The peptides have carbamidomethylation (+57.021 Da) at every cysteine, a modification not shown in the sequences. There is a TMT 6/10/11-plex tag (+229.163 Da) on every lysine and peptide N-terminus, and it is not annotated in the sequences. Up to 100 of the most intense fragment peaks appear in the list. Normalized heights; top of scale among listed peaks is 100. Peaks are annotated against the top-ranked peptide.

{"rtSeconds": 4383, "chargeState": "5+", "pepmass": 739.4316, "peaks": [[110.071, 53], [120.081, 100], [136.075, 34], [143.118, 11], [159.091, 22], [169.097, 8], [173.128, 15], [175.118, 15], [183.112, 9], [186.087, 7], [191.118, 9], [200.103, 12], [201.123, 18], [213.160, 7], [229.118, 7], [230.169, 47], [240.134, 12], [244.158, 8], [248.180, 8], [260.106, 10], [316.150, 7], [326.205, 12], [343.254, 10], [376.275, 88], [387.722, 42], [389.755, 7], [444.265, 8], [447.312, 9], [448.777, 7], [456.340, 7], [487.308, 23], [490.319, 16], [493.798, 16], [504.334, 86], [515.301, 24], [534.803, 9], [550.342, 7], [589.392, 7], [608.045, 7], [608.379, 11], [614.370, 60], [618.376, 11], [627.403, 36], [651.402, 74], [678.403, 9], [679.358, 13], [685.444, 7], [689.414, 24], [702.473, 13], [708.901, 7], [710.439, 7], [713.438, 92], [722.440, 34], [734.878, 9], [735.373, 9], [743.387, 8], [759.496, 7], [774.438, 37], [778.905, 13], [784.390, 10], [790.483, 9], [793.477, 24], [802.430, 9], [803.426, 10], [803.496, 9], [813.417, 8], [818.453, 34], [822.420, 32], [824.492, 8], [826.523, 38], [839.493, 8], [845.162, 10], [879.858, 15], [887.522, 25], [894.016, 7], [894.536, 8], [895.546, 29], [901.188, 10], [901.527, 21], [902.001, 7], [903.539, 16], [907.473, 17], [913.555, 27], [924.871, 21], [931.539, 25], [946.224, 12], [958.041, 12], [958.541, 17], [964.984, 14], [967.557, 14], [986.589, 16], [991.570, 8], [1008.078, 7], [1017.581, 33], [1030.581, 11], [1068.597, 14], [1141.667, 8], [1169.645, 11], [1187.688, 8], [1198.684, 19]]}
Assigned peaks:
376.275: y1 +K
504.334: y2 +Q
651.402: y3 +F
326.205: y3++
722.440: y4 +A
793.477: y5 +A
343.254: b1 +L
456.340: b2 +L
627.403: b4 +GN
774.438: b5 +M[Oxidation]
887.522: b6 +I
986.589: b7 +V
845.162: b19+++
901.188: b21+++ +PA
924.871: b22+++ +A
967.557: b23+++ +Q
487.308: y2-NH3
244.158: y2-NH3++
1017.581: y15-NH3++
710.439: b5-CH4SO
240.134: int(PAA)
110.071: H immonium
120.081: F immonium
230.169: cleaved tag
901.527: b21+++ isotope
Candidate: LLGNM[Oxidation]IVIVLGHHLGKDFTPAAQAAFQK (prob. 99%)
Monoisotopic mass: 3692.1209 Da | Explained intensity: 42% | Bond coverage: 14 of 27 | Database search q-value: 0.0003 | Residues the ladder does not order: G3-N4, I8-T19, P20-A21
Apparently also in the isolation window: IGDVVLSIDGISAQGMTHLEAQNK (4+), giving y2 490.319, b3 515.301, b4 614.370, y3 618.376, y4 689.414, b5 713.438, y5 818.453, b6 826.523, b7 913.555, y6 931.539, y7 1068.597, b9 1141.667, y8 1169.645, b10 1198.684

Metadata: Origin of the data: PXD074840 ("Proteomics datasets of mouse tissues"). This sample is of Mus musculus origin. Sample details: strain: C57BL/6N; sex: male and female mixed in TMT set. Enzyme: trypsin. Run on Orbitrap Exploris 240, fragmented with HCD.